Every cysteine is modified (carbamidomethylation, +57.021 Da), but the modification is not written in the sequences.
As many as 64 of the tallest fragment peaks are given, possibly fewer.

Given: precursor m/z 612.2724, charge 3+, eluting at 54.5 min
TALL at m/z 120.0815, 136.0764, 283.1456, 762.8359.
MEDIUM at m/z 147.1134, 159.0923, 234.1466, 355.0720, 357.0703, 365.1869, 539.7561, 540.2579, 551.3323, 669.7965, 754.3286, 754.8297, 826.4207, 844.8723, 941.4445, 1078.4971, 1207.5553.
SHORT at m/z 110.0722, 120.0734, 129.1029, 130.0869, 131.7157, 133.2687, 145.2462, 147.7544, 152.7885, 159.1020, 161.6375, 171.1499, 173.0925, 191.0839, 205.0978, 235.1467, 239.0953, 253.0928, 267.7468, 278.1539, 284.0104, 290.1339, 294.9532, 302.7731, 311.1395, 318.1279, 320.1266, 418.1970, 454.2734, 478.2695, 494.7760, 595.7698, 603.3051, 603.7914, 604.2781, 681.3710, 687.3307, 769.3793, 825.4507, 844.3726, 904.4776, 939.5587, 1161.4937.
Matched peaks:
147.1134 y1 +K
234.1466 y2 +S
365.1869 y3 +M
478.2695 y4 +L
826.4207 y8
941.4445 y9 +D
1078.4971 y10 +H
539.7561 y10^2+
1207.5553 y11 +E
604.2781 y11^2+
669.7965 y12^2+ +M
762.8359 y13^2+ +W
844.3726 y14^2+ +Y
311.1395 b2 +FY
129.1029 y1-H2O
130.0869 y1-NH3
595.7698 y11-NH3^2+
754.3286 y13-NH3^2+
283.1456 a2
253.0928 int. HD
290.1339 int. WM-CO
318.1279 int. WM
110.0722 Imm-H
120.0815 Imm-F
136.0764 Imm-Y
159.0923 Imm-W
540.2579 y10^2+ isotope
754.8297 y13-NH3^2+ isotope
Peptide: FYWMEHDGGSFLMSK
Confidence: very high
Mods: none
Theoretical neutral mass: 1833.7855 Da
Precursor mass error: +5.4 ppm
Explained intensity: 76%
Bond coverage: 11 of 14
Protein's organism: Homo sapiens
Order not shown by the fragments: G8-F11

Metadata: The sample was prepared from Homo sapiens. The digest was prepared with trypsin. For these spectra the fragmentation method was HCD.